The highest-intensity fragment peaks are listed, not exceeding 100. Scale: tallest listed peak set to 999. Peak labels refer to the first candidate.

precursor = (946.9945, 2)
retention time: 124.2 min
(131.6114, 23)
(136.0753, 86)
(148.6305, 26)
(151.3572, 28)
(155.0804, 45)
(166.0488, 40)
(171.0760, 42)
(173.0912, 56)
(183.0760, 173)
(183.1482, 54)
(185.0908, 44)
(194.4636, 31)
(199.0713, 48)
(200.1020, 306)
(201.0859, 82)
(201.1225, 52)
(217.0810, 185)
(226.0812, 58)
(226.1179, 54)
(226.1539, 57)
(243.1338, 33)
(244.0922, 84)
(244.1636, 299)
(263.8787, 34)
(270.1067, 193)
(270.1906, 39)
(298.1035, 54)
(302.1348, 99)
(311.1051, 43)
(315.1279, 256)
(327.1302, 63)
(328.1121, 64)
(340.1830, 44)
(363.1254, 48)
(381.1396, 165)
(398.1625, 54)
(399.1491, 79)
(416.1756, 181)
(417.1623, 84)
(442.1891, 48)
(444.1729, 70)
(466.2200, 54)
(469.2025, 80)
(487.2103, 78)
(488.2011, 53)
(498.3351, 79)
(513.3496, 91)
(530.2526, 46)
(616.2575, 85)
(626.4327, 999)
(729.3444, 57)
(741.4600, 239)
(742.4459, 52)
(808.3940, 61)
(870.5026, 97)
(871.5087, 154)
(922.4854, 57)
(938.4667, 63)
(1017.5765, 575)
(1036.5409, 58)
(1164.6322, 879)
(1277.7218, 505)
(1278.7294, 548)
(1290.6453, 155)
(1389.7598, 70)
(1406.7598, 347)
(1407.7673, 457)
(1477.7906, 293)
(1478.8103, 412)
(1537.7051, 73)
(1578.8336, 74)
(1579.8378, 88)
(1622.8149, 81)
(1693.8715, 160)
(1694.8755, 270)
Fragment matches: 244.1636 (y2 +PK) | 513.3496 (y4 +RL) | 626.4327 (y5 +I) | 741.4600 (y6 +D) | 870.5026 (y7 +E) | 1017.5765 (y8 +F) | 1164.6322 (y9 +F) | 1277.7218 (y10 +L) | 1406.7598 (y11 +E) | 1477.7906 (y12 +A) | 1578.8336 (y13 +T) | 1693.8715 (y14 +D) | 200.1020 (b2 +AQ) | 315.1279 (b3 +D) | 416.1756 (b4 +T) | 487.2103 (b5 +A) | 616.2575 (b6 +E) | 729.3444 (b7 +L) | 226.1539 (y2-H2O) | 183.0760 (b2-NH3) | 298.1035 (b3-NH3) | 398.1625 (b4-H2O) | 399.1491 (b4-NH3) | 469.2025 (b5-H2O) | 938.4667 (p-NH3^2) | 155.0804 (internal TA-H2O) | 173.0912 (internal TA) | 199.0713 (internal DT-H2O) | 201.0859 (internal AE) | 217.0810 (internal DT) | 243.1338 (internal EL) | 244.0922 (internal QD) | 270.1906 (internal IR) | 302.1348 (internal TAE) | 417.1623 (internal DTAE) | 1278.7294 (y10 iso1) | 1407.7673 (y11 iso1) | 1579.8378 (y13 iso1) | 1694.8755 (y14 iso1)
Sequence: AQDTAELFFEDIRLPK - 99%
Monoisotopic mass: 1891.9680 Da | Precursor error: +3.4 ppm | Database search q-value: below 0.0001 | Protein: Long-chain specific acyl-CoA dehydrogenase, mitochondrial (MEDL_44626, A0A8S3TNH9) | Precursor neutral mass: 1891.974 Da

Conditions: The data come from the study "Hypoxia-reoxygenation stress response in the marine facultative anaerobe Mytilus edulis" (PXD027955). Source species: Mytilus edulis. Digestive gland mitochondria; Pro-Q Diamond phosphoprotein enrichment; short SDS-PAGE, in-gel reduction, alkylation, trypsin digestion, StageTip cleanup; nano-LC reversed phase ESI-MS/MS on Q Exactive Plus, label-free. Conditions of this sample: material: digestive gland mitochondria; extract: phosphoprotein enrichment; treatment: normoxic control. The peptides come from proteins digested with trypsin.